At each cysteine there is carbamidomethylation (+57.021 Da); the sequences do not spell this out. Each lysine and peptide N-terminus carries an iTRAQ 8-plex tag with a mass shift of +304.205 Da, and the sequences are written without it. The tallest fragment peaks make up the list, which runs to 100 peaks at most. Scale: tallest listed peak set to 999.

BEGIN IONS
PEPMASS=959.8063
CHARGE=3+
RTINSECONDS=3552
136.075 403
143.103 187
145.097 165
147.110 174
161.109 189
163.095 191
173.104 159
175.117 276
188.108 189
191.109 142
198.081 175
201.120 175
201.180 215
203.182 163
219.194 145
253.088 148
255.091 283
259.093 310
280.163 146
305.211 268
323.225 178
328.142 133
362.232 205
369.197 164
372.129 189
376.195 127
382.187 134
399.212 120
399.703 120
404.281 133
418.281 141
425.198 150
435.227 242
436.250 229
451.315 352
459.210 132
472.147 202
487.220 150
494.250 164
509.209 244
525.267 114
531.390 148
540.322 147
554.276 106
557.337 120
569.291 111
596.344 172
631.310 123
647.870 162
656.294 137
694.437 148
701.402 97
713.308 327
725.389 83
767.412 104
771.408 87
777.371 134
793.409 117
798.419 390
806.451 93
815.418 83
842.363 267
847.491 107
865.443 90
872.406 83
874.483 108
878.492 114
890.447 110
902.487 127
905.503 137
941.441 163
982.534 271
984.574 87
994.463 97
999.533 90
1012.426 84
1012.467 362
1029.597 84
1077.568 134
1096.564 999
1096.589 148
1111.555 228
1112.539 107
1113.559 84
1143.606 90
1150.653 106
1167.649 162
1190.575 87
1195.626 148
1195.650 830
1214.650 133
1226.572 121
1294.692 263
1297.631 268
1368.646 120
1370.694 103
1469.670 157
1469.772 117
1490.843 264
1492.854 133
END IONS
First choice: GPHSN[+0.9840]AINVVLTAADVAVEGFCSSR isolated at M+1
Confidence: 0.90
Modified residues: deamidation on N5; Matched intensity: 31%; Bond coverage: 16 of 24; Observed mass: 2876.397 Da (M+1 peak); Order not fixed by the main ion series: P2-H3, S4-N5, A13-V16, A17-V18, C22-S24
Ions assigned: y1 = 175.117; y4 = 509.209; y5 = 656.294; y6 = 713.308; y7 = 842.363; y9 = 1012.467; y13 = 1368.646; y14 = 1469.670; b1 = 362.232; b3 = 596.344; b5 = 798.419; b5^2+ = 399.703; b6^2+ = 435.227; b7 = 982.534; b8 = 1096.564; b9 = 1195.626; b10 = 1294.692; b12-18 = 1490.843; b15-18^2+ = 874.483; a9 = 1167.649; intact tag = 305.211

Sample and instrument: Sample: Arachis hypogaea. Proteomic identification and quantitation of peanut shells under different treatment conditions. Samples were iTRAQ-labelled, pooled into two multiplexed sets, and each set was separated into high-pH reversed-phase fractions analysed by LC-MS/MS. Sample details: run type: fraction series; material: shell; extract: high-pH reversed-phase peptide fraction; itraq channels: mixed treatment conditions. Cleaved with trypsin. Instrument used: TripleTOF 5600.